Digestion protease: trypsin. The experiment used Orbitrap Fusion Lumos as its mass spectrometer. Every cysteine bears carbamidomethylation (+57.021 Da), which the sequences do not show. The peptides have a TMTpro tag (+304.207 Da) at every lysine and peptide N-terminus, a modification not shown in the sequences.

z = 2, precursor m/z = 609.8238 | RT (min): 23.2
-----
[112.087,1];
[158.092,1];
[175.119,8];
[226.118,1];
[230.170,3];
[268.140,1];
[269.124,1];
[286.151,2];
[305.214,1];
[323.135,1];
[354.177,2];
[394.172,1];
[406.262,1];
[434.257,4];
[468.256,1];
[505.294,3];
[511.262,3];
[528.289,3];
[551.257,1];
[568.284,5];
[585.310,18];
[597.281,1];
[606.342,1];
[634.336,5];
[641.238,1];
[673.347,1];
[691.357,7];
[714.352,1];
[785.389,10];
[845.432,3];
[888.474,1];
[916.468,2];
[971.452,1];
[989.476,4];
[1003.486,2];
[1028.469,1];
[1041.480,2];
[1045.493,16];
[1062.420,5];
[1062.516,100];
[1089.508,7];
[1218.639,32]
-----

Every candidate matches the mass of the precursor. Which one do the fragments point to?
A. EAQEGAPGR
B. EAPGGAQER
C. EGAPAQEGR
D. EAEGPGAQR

Choice D, EAEGPGAQR.

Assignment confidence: 0.99
Ion assignments: imm(R-NH3) 112.087; y1-NH3+ 158.092; y1+ 175.119; PGA internal 226.118; y2-NH3+ 286.151; whole tag 305.214; PGAQ internal 354.177; a1+ 406.262; b1+ 434.257; b2+ 505.294; y5-NH3+ 511.262; y5+ 528.289; y6-NH3+ 568.284; y6+ 585.310; a3+ 606.342; b3+ 634.336; b4-H2O+ 673.347; b4+ 691.357; y7+ 714.352; y8+ 785.389; b6+ 845.432; a7+ 888.474; b7+ 916.468; p+ 1218.639